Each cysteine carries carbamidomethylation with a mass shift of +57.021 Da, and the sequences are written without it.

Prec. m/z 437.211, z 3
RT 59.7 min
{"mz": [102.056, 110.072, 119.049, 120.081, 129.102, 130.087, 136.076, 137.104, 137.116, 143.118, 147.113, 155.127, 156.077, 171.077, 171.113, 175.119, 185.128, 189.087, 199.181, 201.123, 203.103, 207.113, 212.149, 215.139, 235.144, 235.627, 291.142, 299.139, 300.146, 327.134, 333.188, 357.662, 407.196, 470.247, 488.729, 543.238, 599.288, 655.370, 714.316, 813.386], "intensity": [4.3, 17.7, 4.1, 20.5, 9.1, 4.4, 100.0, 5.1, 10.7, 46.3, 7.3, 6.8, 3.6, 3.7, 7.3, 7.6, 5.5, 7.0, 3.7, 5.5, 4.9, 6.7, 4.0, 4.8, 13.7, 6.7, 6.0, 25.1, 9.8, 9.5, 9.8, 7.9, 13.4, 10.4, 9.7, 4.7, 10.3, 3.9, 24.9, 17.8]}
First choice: GLYYVDEHGTR
Certainty: almost certain
Chemical formula: C58H84N16O19
Monoisotopic mass: 1308.6099 Da
Explained intensity: 71%
Cleavages seen: 8 of 10
Source protein: Proteasome subunit beta type-8 (PSMB8, P28062)
Residues: 182-192
Protein's organism: Homo sapiens
Measured neutral mass: 1308.611 Da
Order taken from the database: G1-L2, G9-T10
What each peak is:
ion	m/z
immonium Y	136.076
a2	143.118
internal YY-CO	299.139
y6	714.316
y7	813.386
immonium H	110.072
y7(2+)	407.196
y4	470.247
y5	599.288
y5(2+)	300.146
y3	333.188
y8(2+)	488.729
internal YY	327.134
y6(2+)	357.662
y1	175.119
b2	171.113
y4(2+)	235.627
y5-H2O(2+)	291.142
immonium E	102.056

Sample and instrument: The sample was obtained from Homo sapiens. The sample: material: formalin-fixed paraffin-embedded tumor tissue; clinical group: diffuse large B-cell lymphoma; mixed: patient tumor and super-SILAC cell line standard; extract: tryptic peptides, strong anion exchange fractionation. How were the ions fragmented? By HCD.